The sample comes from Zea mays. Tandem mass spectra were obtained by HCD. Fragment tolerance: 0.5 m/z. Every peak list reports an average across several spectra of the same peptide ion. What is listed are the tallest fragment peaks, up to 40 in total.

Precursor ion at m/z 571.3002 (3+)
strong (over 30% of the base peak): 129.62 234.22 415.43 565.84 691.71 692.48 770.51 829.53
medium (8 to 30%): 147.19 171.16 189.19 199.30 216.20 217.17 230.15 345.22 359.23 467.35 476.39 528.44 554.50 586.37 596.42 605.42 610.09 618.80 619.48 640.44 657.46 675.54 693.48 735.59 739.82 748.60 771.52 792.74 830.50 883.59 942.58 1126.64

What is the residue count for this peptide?
15 residues long.

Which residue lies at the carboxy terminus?
K = lysine.

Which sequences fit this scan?
#1 KNDEVALLHSEIESK - 99%

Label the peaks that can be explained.
147.19 [y1 +K], 234.22 [y2 +S], 476.39 [y4 +IE], 605.42 [y5 +E], 692.48 [y6 +S], 829.53 [y7 +H], 415.43 [y7²⁺], 942.58 [y8 +L], 528.44 [y9²⁺ +L], 1126.64 [y10 +A], 735.59 [y13²⁺ +DEV], 792.74 [y14²⁺ +N], 586.37 [b5], 657.46 [b6 +A], 770.51 [b7 +L], 883.59 [b8 +L], 554.50 [b10²⁺ +HS], 618.80 [b11²⁺ +E], 675.54 [b12²⁺ +I], 739.82 [b13²⁺ +E], 216.20 [y2-H2O], 217.17 [y2-NH3], 345.22 [y3-H2O], 640.44 [b6-NH3], 610.09 [b11-H2O²⁺], 693.48 [y6 iso1], 771.52 [b7 iso1], 830.50 [y7 iso1]

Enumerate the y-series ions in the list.
y1, y2, y4, y5, y6, y7, y8, y9, y10, y13 and y14.

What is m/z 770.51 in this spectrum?
That peak, m/z 770.51, is b7: the first 7 residues (KNDEVAL), charge 1+.

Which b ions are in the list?
b5, b6, b7, b8, b10, b11, b12 and b13.